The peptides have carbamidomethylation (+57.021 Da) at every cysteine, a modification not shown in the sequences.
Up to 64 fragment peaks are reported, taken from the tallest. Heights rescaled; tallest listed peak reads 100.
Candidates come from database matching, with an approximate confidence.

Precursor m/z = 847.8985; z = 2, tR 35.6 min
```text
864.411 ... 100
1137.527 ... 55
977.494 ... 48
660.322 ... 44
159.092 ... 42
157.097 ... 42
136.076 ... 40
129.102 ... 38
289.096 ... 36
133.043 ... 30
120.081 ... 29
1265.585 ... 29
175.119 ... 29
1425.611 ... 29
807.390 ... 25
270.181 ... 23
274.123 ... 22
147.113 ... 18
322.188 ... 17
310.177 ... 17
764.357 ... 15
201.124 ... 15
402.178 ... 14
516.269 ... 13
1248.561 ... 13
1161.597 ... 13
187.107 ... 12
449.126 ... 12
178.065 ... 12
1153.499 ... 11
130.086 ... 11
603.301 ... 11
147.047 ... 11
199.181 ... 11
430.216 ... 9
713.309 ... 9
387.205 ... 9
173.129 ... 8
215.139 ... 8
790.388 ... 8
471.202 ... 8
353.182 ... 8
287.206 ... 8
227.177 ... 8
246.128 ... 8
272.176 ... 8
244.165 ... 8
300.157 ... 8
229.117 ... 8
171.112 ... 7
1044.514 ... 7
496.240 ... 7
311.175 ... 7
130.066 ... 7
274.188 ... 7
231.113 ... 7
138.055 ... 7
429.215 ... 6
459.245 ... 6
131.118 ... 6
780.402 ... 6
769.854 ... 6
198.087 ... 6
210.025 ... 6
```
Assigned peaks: 175.119 [y1]; 322.188 [y2]; 459.245 [y3]; 516.269 [y4]; 603.301 [y5]; 660.322 [y6]; 807.390 [y7]; 864.411 [y8]; 977.494 [y9]; 1137.527 [y10]; 1265.585 [y11]; 1425.611 [y12]; 713.309 [y12^2]; 769.854 [y13^2]; 157.097 [b1]; 270.181 [b2]; 430.216 [b3]; 1248.561 [y11-NH3]; 129.102 [a1]; 171.112 [int(LG)]; 246.128 [int(LC-CO)]; 274.123 [int(LC)]; 289.096 [int(CQ)]; 402.178 [int(LCQ)]; 449.126 [int(CQC)]; 120.081 [Imm-F]; 133.043 [Imm-C(cam)]
Interpretation: [+43.0058]-LLCQCLGFGSGHFR
Est. probability: 0.85
Mods: carbamylation on the N-terminus
Share of listed intensity explained: 64%
Bond coverage: 13 of 13
Protein match: Fibronectin (FN1, P02751)
Protein positions: 2322-2335
Taxon: Homo sapiens
Measured neutral mass: 1693.782 Da

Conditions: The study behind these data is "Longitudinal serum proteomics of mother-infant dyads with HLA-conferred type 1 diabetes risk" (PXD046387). Organism(s): Homo sapiens. The proteins underwent trypsin digestion. Run on Q Exactive HF, fragmented with HCD.